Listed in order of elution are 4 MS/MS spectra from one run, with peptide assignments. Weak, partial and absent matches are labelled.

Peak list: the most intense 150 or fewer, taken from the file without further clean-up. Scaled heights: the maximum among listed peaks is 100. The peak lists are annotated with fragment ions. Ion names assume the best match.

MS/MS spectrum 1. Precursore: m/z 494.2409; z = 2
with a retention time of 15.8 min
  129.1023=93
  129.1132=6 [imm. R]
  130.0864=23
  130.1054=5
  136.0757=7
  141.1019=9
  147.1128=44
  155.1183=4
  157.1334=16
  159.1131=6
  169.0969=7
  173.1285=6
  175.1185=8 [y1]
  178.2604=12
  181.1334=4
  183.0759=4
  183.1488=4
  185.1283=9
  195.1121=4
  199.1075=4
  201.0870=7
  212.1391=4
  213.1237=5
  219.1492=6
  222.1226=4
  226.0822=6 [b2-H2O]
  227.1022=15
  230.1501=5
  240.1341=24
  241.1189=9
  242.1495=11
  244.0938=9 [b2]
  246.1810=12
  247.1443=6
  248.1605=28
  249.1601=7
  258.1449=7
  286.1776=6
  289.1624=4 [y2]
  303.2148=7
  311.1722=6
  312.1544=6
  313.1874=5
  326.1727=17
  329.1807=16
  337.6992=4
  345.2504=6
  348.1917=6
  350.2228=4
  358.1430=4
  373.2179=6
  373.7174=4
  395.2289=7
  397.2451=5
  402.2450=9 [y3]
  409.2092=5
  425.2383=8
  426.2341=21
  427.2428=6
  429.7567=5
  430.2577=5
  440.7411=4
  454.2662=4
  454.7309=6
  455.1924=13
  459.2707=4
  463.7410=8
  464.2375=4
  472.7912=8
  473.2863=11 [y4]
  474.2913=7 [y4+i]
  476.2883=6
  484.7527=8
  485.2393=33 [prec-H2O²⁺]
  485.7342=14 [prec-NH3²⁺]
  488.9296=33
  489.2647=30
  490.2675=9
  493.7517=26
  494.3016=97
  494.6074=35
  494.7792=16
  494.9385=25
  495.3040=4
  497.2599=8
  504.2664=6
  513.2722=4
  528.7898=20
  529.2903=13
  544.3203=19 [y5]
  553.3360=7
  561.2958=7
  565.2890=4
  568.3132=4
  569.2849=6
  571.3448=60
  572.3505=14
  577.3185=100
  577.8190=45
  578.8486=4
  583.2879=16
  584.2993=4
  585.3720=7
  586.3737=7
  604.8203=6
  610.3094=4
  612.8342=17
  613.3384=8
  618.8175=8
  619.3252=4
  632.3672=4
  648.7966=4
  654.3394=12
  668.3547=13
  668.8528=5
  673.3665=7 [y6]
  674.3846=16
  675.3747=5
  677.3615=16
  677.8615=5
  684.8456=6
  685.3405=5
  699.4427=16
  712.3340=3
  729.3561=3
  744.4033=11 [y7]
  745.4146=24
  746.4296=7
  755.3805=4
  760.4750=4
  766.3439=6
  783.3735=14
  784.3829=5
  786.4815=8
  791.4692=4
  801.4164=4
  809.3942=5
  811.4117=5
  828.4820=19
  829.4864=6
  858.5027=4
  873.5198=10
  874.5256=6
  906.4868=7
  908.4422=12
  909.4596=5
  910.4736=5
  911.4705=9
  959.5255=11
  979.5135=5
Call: QDAEAAINR
Assignment confidence: 60%
Other contenders: AEGDAAALNR (confidence 10%)
Measured neutral mass: 986.467 Da

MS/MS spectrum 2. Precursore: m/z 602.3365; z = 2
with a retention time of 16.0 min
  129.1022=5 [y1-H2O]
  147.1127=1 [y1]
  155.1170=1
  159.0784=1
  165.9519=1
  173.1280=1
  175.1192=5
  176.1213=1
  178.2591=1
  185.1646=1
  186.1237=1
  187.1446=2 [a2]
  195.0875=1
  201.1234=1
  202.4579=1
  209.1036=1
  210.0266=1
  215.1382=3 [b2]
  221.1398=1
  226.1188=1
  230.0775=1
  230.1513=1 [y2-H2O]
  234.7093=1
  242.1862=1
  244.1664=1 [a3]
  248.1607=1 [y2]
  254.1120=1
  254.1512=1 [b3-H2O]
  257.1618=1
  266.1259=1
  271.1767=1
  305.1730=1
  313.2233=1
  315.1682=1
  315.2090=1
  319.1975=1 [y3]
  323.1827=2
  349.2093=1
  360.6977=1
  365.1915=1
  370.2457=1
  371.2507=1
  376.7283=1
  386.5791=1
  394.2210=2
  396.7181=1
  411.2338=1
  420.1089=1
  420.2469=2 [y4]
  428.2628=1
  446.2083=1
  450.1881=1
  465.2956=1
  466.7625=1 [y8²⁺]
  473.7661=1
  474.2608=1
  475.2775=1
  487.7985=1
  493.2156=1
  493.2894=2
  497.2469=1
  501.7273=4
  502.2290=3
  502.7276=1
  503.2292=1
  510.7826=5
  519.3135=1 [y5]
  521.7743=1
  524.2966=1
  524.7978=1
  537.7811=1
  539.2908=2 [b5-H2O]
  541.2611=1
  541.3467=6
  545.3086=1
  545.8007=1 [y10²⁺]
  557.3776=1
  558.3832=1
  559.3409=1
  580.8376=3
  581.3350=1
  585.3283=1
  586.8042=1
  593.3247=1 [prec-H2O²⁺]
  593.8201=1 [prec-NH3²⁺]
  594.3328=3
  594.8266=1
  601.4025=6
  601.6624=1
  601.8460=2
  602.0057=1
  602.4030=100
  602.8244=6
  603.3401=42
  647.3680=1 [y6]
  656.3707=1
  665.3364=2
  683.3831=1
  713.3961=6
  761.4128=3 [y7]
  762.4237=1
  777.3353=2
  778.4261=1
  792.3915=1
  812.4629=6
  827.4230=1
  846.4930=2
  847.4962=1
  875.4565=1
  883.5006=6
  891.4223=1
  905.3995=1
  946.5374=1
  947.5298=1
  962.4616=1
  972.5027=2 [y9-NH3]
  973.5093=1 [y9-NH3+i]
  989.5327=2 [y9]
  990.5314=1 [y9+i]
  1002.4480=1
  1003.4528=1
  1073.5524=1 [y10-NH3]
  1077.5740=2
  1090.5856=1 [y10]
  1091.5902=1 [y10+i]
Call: ITGK(+43.01)NQVTATK
Assignment confidence: 90%
Chemical formula: C50H90N16O18 | Intensity explained: 11% | Backbone bonds with an ion: 10 of 10 | Measured neutral mass: 1202.658 Da | Residues whose order the peaks leave open: none

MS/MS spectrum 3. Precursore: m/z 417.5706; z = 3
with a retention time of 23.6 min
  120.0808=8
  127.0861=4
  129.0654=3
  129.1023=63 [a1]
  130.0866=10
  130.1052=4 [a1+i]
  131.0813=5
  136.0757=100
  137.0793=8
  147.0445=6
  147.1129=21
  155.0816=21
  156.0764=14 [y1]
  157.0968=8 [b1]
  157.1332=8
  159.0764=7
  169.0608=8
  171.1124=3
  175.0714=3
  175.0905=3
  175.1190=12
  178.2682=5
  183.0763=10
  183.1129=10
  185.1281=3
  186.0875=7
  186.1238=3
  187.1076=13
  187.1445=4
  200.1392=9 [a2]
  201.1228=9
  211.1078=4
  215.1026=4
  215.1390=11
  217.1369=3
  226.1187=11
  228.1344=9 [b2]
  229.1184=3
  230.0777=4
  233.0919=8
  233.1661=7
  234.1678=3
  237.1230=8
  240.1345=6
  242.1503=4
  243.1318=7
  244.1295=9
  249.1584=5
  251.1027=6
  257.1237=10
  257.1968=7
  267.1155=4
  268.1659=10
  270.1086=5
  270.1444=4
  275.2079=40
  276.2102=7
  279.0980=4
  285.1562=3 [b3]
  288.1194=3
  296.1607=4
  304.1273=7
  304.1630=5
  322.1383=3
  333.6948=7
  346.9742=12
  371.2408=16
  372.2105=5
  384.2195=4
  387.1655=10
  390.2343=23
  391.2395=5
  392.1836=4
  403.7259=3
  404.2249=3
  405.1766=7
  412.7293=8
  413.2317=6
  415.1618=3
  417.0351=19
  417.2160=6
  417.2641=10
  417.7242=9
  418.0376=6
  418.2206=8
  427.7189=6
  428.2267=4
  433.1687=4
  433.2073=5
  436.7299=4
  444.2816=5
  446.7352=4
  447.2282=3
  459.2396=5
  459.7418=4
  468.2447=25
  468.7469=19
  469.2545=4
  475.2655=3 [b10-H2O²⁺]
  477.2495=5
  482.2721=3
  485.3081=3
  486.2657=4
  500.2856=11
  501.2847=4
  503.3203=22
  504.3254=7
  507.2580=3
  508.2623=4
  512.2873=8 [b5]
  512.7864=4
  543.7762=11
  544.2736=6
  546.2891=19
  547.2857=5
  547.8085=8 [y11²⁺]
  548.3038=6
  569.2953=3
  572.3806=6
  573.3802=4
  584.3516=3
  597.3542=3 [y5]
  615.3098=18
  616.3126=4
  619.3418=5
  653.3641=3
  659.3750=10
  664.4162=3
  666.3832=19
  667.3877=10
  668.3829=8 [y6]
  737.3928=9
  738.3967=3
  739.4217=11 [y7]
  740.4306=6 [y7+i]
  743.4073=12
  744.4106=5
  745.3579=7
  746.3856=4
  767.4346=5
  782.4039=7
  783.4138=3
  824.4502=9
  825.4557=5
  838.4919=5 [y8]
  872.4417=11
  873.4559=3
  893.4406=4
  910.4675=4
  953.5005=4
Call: (+43.01)-IAGQVAAANKKH
Assignment confidence: 30%
Measured neutral mass: 1249.690 Da

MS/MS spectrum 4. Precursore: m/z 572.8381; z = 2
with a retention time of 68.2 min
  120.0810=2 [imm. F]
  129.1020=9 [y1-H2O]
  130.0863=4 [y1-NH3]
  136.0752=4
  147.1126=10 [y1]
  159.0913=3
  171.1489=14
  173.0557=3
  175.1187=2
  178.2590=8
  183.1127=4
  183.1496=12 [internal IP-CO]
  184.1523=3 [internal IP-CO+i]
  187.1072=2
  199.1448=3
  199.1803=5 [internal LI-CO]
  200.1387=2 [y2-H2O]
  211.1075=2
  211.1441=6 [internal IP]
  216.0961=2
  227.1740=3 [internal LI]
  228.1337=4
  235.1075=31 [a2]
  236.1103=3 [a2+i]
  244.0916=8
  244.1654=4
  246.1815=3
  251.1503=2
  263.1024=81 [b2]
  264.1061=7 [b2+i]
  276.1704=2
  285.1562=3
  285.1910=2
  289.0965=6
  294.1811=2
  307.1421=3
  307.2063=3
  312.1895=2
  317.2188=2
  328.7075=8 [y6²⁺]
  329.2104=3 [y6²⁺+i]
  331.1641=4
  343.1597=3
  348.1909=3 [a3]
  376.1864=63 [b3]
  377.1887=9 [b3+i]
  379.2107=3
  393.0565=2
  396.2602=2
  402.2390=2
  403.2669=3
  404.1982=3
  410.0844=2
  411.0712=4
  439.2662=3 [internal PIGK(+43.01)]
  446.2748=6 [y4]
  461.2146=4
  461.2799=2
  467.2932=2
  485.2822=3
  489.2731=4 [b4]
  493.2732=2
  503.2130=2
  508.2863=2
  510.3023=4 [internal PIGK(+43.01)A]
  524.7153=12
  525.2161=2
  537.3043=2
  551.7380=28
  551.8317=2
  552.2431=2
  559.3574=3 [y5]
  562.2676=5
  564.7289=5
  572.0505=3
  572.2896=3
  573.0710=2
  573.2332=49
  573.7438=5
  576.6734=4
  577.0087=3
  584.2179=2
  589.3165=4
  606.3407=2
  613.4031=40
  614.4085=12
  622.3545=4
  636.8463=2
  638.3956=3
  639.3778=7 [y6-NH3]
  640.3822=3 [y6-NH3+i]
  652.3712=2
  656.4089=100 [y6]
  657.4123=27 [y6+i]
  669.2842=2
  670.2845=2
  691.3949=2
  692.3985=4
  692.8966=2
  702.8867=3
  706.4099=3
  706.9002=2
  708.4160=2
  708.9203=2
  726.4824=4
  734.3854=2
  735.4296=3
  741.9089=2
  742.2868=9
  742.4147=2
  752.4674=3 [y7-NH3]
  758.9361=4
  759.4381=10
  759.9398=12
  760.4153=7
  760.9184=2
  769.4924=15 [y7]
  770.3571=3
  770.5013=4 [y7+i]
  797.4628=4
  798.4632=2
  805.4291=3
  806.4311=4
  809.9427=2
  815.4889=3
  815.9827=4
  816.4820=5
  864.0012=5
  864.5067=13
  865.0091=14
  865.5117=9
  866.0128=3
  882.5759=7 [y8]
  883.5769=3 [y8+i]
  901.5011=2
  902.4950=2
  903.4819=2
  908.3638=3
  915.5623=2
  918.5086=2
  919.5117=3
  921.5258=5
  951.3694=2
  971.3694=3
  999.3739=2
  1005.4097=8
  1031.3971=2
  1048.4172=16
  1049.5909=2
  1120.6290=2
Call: DFLIPIGK(+43.01)AK
Assignment confidence: 90%
Chemical formula: C54H89N13O14 | Intensity explained: 45% | Backbone bonds with an ion: 6 of 9 | Measured neutral mass: 1143.662 Da | Residues whose order the peaks leave open: D1-F2, G7-A9

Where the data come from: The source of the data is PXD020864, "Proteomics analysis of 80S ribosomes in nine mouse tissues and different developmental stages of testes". organism=Mus musculus. Sample conditions: material: kidney; time: adult; extract: 80S ribosome (monosome) proteins. Proteins were subjected to digestion with trypsin. Recorded with HCD fragmentation (instrument: Orbitrap Fusion Lumos).